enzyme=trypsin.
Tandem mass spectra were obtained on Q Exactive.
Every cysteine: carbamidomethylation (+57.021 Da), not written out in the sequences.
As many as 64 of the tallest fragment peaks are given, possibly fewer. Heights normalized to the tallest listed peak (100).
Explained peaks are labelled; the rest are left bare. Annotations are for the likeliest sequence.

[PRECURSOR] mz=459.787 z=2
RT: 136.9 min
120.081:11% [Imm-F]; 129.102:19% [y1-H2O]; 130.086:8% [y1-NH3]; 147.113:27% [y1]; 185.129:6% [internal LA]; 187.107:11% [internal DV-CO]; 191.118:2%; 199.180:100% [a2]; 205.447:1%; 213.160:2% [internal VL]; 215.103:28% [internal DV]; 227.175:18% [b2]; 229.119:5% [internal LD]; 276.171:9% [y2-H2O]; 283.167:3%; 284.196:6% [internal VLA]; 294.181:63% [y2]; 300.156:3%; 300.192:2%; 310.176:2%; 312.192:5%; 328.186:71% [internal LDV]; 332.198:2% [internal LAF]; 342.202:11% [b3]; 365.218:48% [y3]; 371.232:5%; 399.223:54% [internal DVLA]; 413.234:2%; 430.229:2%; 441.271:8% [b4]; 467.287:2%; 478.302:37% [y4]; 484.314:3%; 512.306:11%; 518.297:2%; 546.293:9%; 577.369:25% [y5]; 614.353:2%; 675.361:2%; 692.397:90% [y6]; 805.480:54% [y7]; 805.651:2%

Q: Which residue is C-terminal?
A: Lysine (K).

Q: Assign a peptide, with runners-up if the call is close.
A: ILDVLAFK
Confidence: 0.99